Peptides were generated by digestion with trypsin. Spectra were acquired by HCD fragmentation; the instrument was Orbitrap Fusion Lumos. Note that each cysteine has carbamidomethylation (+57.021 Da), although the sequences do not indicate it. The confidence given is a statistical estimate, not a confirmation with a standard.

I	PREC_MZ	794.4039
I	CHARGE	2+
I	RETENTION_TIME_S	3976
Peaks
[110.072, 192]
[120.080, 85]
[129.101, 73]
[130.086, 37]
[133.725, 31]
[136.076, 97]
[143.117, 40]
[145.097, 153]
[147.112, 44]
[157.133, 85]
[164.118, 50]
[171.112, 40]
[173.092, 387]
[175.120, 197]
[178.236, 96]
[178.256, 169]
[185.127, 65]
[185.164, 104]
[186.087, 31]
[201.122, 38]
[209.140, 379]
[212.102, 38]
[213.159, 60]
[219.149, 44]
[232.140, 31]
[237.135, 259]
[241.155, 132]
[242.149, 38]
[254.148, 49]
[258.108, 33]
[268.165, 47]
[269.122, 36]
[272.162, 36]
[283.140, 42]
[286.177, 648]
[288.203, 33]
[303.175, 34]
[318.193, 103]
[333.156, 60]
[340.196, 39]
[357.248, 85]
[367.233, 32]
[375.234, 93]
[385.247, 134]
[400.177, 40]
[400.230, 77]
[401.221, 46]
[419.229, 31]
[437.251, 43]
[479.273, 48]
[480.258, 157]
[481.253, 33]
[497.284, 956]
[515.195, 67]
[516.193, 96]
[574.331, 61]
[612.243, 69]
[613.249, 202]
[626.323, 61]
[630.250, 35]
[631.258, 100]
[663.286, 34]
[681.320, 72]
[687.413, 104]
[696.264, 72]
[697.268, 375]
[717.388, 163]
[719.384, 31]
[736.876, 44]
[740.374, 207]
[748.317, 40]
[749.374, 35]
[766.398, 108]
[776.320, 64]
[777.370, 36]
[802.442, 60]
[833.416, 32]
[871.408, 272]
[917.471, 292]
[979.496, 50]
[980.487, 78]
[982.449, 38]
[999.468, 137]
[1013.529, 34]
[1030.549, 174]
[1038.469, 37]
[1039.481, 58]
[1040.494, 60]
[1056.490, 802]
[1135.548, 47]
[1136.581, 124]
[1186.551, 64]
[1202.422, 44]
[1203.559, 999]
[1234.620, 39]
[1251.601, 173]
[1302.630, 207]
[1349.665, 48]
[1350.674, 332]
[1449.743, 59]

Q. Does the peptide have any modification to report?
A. No modifications to list.

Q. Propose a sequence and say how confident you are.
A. TALVFGQMNEPPGAR
Reliability: very strong, 99%
Runners-up: none close

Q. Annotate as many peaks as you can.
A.
mz,ion
175.120,y1
303.175,y3
400.230,y4
497.284,y5
626.323,y6
740.374,y7
871.408,y8
999.468,y9
1056.490,y10
1203.559,y11
1302.630,y12
173.092,b2
286.177,b3
385.247,b4
717.388,b7
480.258,y5-NH3
982.449,y9-NH3
1038.469,y10-H2O
1039.481,y10-NH3
1186.551,y11-NH3
268.165,b3-H2O
367.233,b4-H2O
145.097,a2
357.248,a4
157.133,internal AL-CO
185.127,internal AL
185.164,internal LV-CO
186.087,internal GQ
213.159,internal LV
333.156,internal FGQ
120.080,immonium F

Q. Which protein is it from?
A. ATP synthase subunit beta (atpD, Q2RFX9), residues 203 to 217; number of other genes with the same peptide: 1.

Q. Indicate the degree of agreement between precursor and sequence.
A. Using the theoretical m/z of 794.4010, one obtains an error of +3.6 ppm.

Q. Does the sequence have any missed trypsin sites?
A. No.

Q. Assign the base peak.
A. m/z 1203.559 corresponds to y11, i.e. the last 11 residues (FGQMNEPPGAR), charge 1+.